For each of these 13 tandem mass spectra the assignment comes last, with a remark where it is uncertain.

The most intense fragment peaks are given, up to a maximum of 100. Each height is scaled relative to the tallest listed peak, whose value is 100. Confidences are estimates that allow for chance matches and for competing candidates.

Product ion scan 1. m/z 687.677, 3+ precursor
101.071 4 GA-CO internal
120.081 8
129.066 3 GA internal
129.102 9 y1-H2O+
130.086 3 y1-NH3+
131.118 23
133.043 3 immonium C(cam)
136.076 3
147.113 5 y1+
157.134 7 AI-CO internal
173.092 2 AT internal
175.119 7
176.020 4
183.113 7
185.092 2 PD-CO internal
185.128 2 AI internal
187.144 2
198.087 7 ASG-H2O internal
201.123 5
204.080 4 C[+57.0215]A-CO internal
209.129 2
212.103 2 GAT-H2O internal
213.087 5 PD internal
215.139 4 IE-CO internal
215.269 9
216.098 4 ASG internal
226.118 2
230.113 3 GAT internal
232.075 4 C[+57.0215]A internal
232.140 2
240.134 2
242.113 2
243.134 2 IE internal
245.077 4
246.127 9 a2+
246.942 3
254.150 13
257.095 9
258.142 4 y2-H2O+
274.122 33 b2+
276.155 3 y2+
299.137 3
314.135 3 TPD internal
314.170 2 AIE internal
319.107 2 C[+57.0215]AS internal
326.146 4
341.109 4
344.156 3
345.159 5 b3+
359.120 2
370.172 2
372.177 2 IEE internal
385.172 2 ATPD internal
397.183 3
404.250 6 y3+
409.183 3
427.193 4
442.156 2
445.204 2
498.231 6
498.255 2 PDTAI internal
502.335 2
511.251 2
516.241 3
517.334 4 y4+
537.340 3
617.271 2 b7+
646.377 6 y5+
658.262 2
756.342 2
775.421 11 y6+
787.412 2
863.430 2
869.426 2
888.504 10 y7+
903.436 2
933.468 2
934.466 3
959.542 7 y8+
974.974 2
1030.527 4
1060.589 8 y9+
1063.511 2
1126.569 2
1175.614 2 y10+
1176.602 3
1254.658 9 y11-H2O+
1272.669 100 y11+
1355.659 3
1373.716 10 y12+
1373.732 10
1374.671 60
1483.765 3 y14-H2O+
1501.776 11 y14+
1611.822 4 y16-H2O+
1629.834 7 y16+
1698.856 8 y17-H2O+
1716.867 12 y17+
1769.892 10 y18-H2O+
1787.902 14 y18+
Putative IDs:
  LC[+57.0215]ASGAGATPDTAIEEIKEK	very strong, 99%
Cleavages seen: 17 of 19

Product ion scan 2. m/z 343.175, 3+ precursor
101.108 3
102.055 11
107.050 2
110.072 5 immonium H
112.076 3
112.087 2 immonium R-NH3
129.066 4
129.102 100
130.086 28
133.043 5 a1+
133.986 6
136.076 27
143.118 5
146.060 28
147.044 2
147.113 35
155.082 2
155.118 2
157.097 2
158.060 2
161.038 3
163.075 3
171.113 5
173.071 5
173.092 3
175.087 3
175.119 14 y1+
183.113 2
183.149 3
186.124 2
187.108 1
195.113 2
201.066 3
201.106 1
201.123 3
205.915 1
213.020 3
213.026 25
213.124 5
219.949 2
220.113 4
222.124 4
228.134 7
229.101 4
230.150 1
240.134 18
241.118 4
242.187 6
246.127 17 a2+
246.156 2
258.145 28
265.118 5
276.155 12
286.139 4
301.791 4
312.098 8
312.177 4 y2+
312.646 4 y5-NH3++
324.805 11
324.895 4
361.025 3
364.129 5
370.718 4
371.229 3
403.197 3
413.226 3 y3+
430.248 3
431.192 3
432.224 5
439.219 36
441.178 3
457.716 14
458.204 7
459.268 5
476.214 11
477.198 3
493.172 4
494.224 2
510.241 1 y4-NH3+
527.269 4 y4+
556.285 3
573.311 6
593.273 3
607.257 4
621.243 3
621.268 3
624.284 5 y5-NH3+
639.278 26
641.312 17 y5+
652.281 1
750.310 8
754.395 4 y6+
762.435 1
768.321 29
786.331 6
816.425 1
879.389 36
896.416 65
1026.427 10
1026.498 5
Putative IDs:
  C[+57.0215]IINNTHR	strong, 90%
Cleavages seen: 6 of 7

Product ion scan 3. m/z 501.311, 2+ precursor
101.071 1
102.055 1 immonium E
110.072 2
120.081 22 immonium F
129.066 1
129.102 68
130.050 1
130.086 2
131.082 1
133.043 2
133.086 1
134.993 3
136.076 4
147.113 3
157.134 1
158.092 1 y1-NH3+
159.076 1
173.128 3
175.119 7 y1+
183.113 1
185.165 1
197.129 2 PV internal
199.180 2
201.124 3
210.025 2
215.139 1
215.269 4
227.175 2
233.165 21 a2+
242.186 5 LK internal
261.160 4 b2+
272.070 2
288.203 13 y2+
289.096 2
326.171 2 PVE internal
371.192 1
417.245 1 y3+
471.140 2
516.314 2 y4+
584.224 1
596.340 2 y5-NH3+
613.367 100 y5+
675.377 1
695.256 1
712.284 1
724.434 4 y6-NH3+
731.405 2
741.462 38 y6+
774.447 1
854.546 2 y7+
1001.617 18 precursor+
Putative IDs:
  FLKPVELR	very strong, 99%
Cleavages seen: 7 of 7

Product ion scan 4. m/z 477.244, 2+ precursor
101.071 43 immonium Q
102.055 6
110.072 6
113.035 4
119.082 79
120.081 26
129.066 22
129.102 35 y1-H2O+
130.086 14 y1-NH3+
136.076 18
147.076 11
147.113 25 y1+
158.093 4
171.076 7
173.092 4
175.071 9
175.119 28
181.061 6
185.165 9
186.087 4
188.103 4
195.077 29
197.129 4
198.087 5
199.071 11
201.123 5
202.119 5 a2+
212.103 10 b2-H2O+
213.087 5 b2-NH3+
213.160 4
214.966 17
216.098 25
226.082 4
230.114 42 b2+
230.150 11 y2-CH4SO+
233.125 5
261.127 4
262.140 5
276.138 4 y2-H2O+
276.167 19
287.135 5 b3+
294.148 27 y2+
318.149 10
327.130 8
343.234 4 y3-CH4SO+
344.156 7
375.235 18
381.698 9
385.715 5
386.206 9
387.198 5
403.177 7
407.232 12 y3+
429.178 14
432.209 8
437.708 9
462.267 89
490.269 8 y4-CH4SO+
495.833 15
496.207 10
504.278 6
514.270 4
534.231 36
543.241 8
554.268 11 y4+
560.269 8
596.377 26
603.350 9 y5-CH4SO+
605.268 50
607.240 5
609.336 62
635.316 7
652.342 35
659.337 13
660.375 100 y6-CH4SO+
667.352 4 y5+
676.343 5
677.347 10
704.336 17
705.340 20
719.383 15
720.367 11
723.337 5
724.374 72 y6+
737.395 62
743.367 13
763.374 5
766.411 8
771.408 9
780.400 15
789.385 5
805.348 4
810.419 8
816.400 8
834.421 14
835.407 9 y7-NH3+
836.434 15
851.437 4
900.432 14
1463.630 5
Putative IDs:
  TQGLM[+15.9949]IM[+15.9949]K	very strong, 99%
Cleavages seen: 6 of 7

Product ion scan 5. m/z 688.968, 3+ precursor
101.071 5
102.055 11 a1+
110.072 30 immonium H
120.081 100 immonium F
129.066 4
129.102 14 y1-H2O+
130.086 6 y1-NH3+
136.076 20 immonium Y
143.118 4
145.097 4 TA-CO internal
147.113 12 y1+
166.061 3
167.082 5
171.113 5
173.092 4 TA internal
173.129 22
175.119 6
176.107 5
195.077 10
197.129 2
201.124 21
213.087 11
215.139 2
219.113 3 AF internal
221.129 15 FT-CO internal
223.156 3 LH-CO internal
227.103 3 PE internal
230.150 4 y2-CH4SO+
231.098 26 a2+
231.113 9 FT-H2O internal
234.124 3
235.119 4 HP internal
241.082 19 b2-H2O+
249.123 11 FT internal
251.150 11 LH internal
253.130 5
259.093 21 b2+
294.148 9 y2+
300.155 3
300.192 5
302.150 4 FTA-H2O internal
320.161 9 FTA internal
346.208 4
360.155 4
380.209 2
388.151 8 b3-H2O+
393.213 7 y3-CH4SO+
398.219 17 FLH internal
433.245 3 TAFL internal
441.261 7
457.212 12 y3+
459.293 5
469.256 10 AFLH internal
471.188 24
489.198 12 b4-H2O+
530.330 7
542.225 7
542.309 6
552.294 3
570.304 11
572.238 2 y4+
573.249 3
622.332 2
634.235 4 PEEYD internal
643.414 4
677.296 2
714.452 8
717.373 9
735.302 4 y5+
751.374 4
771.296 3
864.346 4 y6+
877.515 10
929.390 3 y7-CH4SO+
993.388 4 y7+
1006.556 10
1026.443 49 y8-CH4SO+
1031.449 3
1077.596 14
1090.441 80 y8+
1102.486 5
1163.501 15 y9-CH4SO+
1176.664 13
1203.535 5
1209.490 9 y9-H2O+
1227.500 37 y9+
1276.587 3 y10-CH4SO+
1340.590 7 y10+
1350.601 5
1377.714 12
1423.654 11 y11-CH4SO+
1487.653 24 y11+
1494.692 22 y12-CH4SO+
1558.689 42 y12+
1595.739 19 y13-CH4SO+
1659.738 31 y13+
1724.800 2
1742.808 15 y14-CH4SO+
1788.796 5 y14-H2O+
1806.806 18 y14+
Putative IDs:
  EEFTAFLHPEEYDYM[+15.9949]K	very strong, 99%
Cleavages seen: 14 of 15

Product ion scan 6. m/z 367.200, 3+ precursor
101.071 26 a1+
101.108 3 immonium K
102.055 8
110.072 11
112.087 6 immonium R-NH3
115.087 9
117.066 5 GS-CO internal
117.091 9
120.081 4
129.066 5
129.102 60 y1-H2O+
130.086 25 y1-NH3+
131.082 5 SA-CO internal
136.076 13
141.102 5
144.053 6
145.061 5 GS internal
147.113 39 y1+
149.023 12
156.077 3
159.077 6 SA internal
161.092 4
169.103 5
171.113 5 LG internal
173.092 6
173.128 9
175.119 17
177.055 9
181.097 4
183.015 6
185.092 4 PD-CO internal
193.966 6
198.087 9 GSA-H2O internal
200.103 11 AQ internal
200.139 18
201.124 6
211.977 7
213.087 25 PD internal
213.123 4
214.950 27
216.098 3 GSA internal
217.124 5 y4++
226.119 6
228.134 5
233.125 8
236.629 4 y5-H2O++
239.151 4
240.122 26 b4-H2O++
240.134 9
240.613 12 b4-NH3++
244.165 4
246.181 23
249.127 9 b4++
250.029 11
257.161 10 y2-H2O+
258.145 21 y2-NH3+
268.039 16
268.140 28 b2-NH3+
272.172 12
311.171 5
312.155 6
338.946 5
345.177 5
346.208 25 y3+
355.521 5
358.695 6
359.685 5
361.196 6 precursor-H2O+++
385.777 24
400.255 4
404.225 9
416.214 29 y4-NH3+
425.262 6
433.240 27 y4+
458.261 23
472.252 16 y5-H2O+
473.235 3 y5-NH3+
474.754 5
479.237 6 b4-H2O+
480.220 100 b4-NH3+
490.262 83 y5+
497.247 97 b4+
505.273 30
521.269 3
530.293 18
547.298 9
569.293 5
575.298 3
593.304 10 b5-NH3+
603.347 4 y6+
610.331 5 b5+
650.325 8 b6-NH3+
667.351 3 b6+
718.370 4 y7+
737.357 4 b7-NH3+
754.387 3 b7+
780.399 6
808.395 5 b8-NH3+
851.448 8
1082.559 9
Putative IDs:
  QRPDLGSAQK	very strong, 99%
Cleavages seen: 6 of 9

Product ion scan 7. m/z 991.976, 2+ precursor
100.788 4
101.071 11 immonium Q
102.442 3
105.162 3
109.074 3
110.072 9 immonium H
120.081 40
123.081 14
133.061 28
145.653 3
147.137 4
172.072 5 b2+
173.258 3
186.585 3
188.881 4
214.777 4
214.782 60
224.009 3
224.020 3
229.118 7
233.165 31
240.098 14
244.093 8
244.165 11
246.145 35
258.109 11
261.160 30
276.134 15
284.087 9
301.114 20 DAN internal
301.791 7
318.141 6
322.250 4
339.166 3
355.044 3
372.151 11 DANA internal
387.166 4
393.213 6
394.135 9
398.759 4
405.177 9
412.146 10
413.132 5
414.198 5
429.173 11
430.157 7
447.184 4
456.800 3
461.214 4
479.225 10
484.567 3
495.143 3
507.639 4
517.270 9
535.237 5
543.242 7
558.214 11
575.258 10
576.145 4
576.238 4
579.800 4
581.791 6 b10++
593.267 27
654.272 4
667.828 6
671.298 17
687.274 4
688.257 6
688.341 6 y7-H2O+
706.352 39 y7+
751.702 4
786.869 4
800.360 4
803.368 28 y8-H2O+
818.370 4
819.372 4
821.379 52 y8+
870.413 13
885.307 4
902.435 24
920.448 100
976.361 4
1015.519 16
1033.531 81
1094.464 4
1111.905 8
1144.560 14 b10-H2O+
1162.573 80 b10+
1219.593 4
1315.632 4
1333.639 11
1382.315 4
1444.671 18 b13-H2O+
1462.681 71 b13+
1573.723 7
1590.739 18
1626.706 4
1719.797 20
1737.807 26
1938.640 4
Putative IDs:
  GNRNRTQHPTDANATSSR	weak, 60%

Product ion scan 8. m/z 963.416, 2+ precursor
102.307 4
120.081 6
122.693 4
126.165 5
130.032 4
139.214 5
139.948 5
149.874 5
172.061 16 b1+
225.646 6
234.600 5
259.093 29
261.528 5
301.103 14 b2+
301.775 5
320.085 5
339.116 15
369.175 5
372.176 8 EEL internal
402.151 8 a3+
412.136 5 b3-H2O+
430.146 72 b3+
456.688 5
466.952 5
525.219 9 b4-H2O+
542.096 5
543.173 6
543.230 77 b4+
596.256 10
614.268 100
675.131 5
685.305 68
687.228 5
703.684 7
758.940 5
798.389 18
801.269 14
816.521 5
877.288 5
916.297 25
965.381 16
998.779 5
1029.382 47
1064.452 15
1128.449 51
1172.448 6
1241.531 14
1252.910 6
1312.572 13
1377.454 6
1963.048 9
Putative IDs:
  [+42.0106]-EEELQHSHC[+57.0215]VNC[+57.0215]VSR	strong, 90%
Cleavages seen: 4 of 14

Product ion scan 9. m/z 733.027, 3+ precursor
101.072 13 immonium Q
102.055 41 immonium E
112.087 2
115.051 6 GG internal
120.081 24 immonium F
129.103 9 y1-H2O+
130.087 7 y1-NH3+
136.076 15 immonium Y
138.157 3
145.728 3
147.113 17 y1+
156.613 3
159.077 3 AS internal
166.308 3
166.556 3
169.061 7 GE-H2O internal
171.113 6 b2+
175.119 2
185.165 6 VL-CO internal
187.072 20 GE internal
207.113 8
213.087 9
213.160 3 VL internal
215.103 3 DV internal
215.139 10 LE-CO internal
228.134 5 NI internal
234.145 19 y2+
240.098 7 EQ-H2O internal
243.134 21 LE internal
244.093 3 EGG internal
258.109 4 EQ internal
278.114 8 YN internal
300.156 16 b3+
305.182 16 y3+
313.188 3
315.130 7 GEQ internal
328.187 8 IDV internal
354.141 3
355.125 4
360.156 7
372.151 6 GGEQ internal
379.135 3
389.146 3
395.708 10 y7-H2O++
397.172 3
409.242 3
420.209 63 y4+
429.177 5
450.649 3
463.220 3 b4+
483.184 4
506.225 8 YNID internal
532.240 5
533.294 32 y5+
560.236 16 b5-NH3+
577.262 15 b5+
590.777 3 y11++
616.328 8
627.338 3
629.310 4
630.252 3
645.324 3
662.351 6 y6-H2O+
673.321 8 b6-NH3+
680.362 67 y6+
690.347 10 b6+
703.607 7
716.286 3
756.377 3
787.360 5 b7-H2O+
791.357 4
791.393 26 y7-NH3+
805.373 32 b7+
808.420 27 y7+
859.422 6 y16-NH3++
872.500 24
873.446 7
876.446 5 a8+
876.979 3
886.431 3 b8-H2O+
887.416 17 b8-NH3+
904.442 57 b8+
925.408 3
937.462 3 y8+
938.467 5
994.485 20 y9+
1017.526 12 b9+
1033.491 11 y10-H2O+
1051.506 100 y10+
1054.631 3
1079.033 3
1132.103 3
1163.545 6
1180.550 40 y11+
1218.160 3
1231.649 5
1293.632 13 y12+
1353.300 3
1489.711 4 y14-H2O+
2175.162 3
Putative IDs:
  LGEYNIDVLEGGEQFIDASK	very strong, 99%
Cleavages seen: 18 of 19

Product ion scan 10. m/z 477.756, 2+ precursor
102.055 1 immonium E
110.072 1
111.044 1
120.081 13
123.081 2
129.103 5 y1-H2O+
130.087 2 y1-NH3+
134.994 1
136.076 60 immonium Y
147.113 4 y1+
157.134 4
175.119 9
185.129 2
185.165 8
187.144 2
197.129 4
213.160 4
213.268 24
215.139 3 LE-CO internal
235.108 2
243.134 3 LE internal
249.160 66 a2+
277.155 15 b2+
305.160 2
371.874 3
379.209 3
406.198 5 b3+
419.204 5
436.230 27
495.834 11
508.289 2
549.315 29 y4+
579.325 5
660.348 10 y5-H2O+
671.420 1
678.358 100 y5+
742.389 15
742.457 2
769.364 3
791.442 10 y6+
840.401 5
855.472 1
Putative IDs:
  YLEVM[+15.9949]RK	strong, 90%
Cleavages seen: 4 of 6

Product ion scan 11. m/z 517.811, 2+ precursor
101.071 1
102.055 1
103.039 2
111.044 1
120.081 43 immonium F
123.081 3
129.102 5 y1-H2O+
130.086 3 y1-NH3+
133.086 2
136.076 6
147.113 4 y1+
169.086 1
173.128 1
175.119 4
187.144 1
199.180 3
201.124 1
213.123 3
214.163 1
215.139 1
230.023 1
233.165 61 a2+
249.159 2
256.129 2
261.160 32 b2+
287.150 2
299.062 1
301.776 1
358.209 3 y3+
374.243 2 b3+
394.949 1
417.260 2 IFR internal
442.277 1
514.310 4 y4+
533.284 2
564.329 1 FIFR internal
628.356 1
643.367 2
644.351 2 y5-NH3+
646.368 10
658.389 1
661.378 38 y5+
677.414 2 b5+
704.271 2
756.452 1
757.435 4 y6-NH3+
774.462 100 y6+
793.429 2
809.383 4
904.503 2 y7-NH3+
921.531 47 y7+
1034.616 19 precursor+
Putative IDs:
  LFIFRNPK	very strong, 99%
Cleavages seen: 6 of 7

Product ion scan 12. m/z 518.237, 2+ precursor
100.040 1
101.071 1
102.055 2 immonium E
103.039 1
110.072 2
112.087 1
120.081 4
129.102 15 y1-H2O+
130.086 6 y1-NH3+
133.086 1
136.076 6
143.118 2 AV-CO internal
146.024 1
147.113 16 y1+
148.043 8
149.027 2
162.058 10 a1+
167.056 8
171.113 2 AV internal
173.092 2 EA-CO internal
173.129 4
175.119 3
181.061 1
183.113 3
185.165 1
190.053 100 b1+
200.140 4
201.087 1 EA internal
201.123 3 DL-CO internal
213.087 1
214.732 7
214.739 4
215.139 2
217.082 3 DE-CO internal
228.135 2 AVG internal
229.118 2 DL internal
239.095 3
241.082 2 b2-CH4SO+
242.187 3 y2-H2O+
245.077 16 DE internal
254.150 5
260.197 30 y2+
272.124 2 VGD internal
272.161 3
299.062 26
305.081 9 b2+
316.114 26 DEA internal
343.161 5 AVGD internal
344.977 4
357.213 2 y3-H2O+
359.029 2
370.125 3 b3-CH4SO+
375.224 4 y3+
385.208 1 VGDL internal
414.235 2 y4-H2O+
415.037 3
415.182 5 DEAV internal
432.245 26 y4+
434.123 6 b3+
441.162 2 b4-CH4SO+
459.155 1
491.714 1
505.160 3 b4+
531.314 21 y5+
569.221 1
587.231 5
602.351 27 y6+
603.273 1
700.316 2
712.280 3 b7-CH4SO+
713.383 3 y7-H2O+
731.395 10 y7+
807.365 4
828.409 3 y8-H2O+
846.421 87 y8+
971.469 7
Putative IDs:
  [+42.0106]-M[+15.9949]DEAVGDLK	very strong, 99%
Cleavages seen: 8 of 8

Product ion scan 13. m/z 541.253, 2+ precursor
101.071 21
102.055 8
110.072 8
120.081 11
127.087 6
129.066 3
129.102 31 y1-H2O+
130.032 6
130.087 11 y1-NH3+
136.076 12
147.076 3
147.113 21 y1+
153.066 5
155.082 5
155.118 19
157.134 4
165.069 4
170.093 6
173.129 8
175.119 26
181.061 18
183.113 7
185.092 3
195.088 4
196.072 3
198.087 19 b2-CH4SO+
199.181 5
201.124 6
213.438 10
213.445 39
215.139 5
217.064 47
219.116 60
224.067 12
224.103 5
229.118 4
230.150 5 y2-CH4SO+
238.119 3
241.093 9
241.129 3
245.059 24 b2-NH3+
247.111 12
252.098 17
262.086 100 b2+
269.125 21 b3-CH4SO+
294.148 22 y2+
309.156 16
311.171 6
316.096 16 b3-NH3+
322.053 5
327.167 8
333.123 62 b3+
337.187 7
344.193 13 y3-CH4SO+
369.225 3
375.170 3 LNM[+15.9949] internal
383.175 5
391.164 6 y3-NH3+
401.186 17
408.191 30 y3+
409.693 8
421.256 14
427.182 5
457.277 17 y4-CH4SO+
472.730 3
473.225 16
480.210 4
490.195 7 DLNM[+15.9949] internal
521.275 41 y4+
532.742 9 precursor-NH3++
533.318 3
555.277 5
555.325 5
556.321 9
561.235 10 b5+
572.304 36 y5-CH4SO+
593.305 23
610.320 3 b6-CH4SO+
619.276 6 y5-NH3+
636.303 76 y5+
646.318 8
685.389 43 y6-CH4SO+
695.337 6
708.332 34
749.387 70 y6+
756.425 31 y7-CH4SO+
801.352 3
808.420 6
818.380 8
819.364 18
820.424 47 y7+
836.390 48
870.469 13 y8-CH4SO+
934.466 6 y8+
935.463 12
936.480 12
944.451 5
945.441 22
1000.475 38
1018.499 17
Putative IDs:
  M[+15.9949]NALDLNM[+15.9949]K	very strong, 99%
Cleavages seen: 8 of 8

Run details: The sample comes from Homo sapiens. Proteins were proteolysed with trypsin. Instrument | Q Exactive HF. Where isotope peaks gave a fragment's charge, it was converted to its singly charged m/z.